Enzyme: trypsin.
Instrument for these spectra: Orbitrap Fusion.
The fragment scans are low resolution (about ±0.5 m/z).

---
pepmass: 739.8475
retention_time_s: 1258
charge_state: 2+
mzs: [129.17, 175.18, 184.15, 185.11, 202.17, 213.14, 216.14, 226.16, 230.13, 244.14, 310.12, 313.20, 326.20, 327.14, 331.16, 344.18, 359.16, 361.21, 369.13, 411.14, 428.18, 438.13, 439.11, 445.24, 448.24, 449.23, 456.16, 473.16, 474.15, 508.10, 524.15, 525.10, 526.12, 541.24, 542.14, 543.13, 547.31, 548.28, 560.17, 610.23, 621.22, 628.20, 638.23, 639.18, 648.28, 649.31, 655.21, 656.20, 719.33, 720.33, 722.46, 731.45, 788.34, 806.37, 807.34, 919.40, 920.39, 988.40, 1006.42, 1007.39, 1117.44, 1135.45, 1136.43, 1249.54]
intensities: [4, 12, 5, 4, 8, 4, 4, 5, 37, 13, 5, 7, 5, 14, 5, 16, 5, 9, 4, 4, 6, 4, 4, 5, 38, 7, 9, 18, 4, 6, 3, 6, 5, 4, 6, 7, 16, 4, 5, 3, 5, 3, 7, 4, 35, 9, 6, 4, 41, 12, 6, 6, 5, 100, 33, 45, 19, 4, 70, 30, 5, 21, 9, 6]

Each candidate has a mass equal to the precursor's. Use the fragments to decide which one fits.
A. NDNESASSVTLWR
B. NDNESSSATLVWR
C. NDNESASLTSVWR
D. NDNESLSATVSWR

D, that is, NDNESLSATVSWR.

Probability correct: 0.99
Peak assignments:
175.18 → y(1)+
202.17 → a(2)+
213.14 → b(2)-NH3+
230.13 → b(2)+
326.20 → b(3)-H2O+
327.14 → b(3)-NH3+
344.18 → b(3)+
361.21 → y(2)+
445.24 → a(4)+
448.24 → y(3)+
449.23 → y(3)+ isotope
456.16 → b(4)-NH3+
473.16 → b(4)+
474.15 → b(4)+ isotope
542.14 → b(5)-H2O+
543.13 → b(5)-NH3+
547.31 → y(4)+
548.28 → y(4)+ isotope
560.17 → b(5)+
648.28 → y(5)+
649.31 → y(5)+ isotope
655.21 → b(6)-H2O+
719.33 → y(6)+
720.33 → y(6)+ isotope
788.34 → y(7)-H2O+
806.37 → y(7)+
807.34 → y(7)+ isotope
919.40 → y(8)+
920.39 → y(8)+ isotope
988.40 → y(9)-H2O+
1006.42 → y(9)+
1007.39 → y(9)+ isotope
1117.44 → y(10)-H2O+
1135.45 → y(10)+
1136.43 → y(10)+ isotope
1249.54 → y(11)+